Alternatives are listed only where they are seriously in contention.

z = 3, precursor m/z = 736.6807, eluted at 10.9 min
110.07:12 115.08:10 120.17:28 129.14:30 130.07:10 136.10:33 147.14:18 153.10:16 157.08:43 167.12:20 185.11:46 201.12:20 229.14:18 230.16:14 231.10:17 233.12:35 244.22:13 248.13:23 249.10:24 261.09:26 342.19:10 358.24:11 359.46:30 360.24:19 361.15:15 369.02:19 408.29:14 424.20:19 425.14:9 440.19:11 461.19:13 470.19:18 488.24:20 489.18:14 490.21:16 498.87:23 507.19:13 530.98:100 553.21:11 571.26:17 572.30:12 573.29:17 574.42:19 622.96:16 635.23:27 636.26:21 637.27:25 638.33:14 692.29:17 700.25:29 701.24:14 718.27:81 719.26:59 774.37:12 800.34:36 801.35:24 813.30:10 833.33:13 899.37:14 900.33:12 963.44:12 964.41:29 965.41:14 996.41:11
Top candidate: KEETFTPMPSPYYM(ox)ELTK - 0.99
Modifications: oxidation on M14 | Explained intensity: 42% | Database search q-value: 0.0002
Peak identities:
m/z 120.17: imm. F
m/z 136.10: imm. Y
m/z 147.14: y1
m/z 231.10: y2-NH3
m/z 248.13: y2
m/z 470.19: b4-H2O
m/z 488.24: b4
m/z 490.21: y4
m/z 530.98: b9++ or y8++
m/z 574.42: y9++
m/z 622.96: y10++
m/z 635.23: b5
m/z 637.27: y5
m/z 638.33: y5 13C
m/z 718.27: b6-H2O
m/z 800.34: y6
m/z 801.35: y6 13C
m/z 833.33: b7
m/z 963.44: y7
m/z 964.41: b8
m/z 965.41: b8 13C

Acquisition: Enzymatic digestion was performed using trypsin. Which instrument? Orbitrap Fusion Lumos. Low-resolution MS/MS; allow 0.5 m/z on fragment masses.